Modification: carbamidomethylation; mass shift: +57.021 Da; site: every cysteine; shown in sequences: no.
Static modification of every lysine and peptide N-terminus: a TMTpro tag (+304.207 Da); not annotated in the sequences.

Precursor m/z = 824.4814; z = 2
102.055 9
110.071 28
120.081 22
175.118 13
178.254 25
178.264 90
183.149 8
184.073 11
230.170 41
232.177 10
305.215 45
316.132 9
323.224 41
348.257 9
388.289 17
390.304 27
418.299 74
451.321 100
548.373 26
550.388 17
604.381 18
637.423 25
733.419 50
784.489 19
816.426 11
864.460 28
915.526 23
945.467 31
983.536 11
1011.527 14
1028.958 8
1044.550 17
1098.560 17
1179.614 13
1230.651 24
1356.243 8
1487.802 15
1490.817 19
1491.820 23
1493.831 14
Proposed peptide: LWEMFSVK
Probability correct: 90%
Other contenders: none in contention
Elemental formula: C66[13C]14H124N12[15N]4O18S
Calculated monoisotopic mass: 1646.9351 Da
Precursor error: +8.0 ppm
Cleavages seen: 7 of 7
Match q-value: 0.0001
Organism: Mus musculus
Order not shown by the fragments: none
Identified fragments: 102.055 -> E immonium | 120.081 -> F immonium | 305.215 -> whole tag | 316.132 -> int. WE | 390.304 -> a1 | 418.299 -> b1 | 451.321 -> y1 | 550.388 -> y2 | 604.381 -> b2 | 637.423 -> y3 | 733.419 -> b3 | 784.489 -> y4 | 864.460 -> b4 | 915.526 -> y5 | 983.536 -> a5 | 1011.527 -> b5 | 1098.560 -> b6 | 1179.614 -> b7-H2O | 1230.651 -> y7

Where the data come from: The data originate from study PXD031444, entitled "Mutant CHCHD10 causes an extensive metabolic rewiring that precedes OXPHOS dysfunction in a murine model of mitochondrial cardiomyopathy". This one is from Mus musculus. Conditions of this sample: material: heart. The peptides come from proteins digested with trypsin. Fragmentation by HCD; spectra measured on Orbitrap Fusion Lumos.